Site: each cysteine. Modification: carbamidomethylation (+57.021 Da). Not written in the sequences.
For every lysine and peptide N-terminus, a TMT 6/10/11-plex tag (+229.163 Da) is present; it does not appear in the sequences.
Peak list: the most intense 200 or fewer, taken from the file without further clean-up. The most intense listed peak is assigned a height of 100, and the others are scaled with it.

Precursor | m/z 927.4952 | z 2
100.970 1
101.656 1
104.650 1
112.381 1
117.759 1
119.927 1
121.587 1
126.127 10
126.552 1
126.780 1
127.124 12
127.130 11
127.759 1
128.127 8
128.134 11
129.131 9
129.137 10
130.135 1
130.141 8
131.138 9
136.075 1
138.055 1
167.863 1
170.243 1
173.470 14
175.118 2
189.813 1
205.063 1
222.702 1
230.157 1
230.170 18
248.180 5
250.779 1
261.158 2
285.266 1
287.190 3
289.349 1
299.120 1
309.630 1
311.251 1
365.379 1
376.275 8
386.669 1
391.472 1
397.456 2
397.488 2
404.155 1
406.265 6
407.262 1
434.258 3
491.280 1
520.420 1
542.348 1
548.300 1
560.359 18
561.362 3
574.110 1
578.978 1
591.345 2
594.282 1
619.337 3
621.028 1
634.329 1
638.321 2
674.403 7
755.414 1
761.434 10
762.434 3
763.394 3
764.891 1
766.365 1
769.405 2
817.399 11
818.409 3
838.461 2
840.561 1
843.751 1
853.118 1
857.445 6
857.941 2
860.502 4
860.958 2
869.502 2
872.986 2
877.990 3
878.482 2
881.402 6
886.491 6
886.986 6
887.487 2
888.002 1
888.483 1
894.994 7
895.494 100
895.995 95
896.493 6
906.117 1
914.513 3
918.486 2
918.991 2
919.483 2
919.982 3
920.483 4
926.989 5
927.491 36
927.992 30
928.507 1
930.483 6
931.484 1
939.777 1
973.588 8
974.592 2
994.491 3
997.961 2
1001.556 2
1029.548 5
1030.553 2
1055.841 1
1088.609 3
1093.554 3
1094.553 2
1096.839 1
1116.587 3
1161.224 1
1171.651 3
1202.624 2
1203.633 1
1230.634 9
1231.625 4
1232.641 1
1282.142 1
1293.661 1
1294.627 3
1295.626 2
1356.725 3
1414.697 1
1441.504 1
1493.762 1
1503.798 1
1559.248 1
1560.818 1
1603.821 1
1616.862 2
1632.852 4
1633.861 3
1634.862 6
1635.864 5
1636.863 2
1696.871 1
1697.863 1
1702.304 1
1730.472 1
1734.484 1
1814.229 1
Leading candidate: GFGGAM[Oxidation]DLVSNPSK - 0.99
Modifications: oxidation on M6
Mass error: -0.0 ppm
Protein: Succinyl-CoA:3-ketoacid-coenzyme A transferase (CTHT_0017510, G0S2K1)
Organism: Chaetomium thermophilum
Measured neutral mass: 1852.976 Da
Fragment annotation: prec-CH4SO^2 at 895.494, prec-CH4SO^2 13C at 895.995, prec^2 at 927.491, prec^2 13C at 927.992, tag ion at 230.170, y3 at 560.359, tag reporter at 127.124, tag reporter at 127.130, tag reporter at 128.134, b7-CH4SO at 817.399, tag reporter at 126.127, tag reporter at 129.137, y5 at 761.434, tag reporter at 131.138, tag reporter at 129.131, b11-CH4SO at 1230.634, y7 at 973.588, tag reporter at 130.141, tag reporter at 128.127, y1 at 376.275, y4 at 674.403, a2 at 406.265, b7 at 881.402, b8-CH4SO at 930.483, prec-CH4SO^2 13C2 at 896.493, b9-CH4SO at 1029.548, y6 at 860.502, b1 at 287.190, y3 13C at 561.362, b5 at 619.337, b7-CH4SO 13C at 818.409, b11 at 1294.627, b2 at 434.258, y8 at 1088.609, y9-CH4SO at 1171.651, b8 at 994.491, b9 at 1093.554, y5 13C at 762.434, b10-CH4SO at 1116.587, y12-CH4SO at 1356.725, prec-H2O^2 at 918.486, prec-H2O^2 13C at 918.991, b11 13C at 1295.626, b9-CH4SO 13C at 1030.553, a5 at 591.345, y7 13C at 974.592, b9 13C at 1094.553, b3 at 491.280, tag reporter at 130.135, y13-CH4SO at 1503.798, b6 at 766.365, y3-H2O at 542.348, b8-CH4SO 13C at 931.484, b4 at 548.300

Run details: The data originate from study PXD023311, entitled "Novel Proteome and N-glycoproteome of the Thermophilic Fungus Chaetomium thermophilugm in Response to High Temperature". In terms of species, the sample is from Thermochaetoides thermophila. The sample: strain: CGMCC 3.17990; material: mycelium; medium: CCM medium; time: 3 days growth; temperature: 30, 50 and 55 °C mixed in one TMT set; fraction: 8. Proteins were subjected to digestion with trypsin. These are HCD spectra acquired on Q Exactive Plus.